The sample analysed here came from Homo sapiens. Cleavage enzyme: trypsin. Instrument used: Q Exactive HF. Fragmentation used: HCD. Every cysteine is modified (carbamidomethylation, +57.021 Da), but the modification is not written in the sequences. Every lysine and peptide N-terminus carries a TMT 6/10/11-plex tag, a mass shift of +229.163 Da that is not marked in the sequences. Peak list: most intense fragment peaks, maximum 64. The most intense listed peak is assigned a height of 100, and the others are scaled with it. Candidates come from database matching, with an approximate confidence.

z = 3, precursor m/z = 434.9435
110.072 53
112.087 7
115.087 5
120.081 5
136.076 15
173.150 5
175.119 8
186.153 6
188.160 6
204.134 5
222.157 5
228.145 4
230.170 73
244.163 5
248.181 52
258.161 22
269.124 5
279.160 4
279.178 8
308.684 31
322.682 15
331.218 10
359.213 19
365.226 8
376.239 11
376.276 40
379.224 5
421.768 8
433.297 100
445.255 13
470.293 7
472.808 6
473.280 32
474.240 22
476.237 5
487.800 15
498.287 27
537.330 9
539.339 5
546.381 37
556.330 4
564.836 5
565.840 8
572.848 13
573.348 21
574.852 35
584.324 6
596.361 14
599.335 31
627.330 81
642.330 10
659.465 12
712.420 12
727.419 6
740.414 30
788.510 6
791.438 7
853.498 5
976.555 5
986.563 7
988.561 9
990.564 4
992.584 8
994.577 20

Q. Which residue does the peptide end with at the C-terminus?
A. Lysine, i.e. K.

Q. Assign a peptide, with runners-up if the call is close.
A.
1) ERELLGK	99%

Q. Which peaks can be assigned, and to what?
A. 376.276 = y1; 433.297 = y2; 546.381 = y3; 659.465 = y4; 788.510 = y5; 472.808 = y6 2+; 359.213 = b1; 258.161 = b2 2+; 322.682 = b3 2+; 379.224 = b4 2+; 498.287 = b2-NH3; 627.330 = b3-NH3; 740.414 = b4-NH3; 853.498 = b5-NH3; 331.218 = a1; 112.087 = immonium R-NH3; 230.170 = cleaved tag

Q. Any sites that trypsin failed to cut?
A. 1, on the C-terminal side of R2.